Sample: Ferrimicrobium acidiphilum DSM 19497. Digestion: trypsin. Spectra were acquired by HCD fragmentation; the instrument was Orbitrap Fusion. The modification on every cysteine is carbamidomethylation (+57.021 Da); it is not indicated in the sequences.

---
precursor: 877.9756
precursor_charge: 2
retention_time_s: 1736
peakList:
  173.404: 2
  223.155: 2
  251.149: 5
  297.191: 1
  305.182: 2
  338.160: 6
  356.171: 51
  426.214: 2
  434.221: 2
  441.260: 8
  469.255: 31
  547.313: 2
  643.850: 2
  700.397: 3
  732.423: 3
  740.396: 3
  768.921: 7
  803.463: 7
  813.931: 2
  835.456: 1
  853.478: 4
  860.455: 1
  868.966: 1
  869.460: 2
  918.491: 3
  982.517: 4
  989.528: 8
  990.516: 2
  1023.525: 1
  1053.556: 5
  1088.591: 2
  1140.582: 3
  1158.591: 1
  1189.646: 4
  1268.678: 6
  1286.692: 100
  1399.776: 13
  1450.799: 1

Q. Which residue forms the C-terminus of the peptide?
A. K = lysine.

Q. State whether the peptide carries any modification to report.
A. Nope.

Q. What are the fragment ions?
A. y3 +ASK 305.182 | y4 +E 434.221 | y5 +I 547.313 | y7 +GK 732.423 | y8 +A 803.463 | y9 +D 918.491 | y10 +A 989.528 | y11 +V 1088.591 | y12 +T 1189.646 | y13 +P 1286.692 | y13(2+) 643.850 | y14 +L 1399.776 | y14(2+) 700.397 | y15(2+) +H 768.921 | b3 +AFH 356.171 | b4 +L 469.255 | b10 1023.525 | y13-18 1268.678 | b3-18 338.160 | a4 441.260 | prec-18(2+) 868.966 | prec-17(2+) 869.460 | internal HL-28 223.155 | internal HL 251.149

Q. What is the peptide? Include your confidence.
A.
- AFHLPTVADAGKIEASK: high

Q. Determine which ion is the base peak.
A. That's y13 at m/z 1286.692, in other words the last 13 residues (PTVADAGKIEASK), charge 1+.

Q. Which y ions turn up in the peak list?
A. y3, y4, y5, y7, y8, y9, y10, y11, y12, y13, y14 and y15.